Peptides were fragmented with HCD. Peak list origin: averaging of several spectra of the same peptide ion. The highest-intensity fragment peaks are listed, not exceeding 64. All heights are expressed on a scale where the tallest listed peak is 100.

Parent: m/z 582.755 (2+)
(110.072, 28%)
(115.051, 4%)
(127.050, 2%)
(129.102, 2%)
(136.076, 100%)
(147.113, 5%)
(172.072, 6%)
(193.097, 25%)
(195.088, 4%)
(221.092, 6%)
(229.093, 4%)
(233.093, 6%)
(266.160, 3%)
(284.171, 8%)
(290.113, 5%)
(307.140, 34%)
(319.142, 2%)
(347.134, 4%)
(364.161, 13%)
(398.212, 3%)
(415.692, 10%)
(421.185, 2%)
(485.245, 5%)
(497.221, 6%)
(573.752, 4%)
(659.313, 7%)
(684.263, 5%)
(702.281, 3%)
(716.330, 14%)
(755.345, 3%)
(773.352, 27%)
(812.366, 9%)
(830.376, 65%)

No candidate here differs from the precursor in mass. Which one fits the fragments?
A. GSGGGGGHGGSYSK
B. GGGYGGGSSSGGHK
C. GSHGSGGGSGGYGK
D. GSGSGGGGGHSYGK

(B)

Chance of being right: 0.99
Marked peaks:
m/z 136.076: imm. Y
m/z 830.376: y10+
m/z 110.072: imm. H
m/z 773.352: y9+
m/z 193.097: internal-GY-CO
m/z 716.330: y8+
m/z 415.692: y10++
m/z 812.366: y10-H2O+
m/z 284.171: y2+
m/z 659.313: y7+
m/z 172.072: b3+
m/z 221.092: internal-GY
m/z 497.221: y11++
m/z 147.113: y1+
m/z 485.245: y5+
m/z 115.051: b2+
m/z 573.752: p-H2O++
m/z 195.088: internal-GH
m/z 398.212: y4+
m/z 266.160: y2-H2O+
m/z 755.345: y9-H2O+
m/z 129.102: y1-H2O+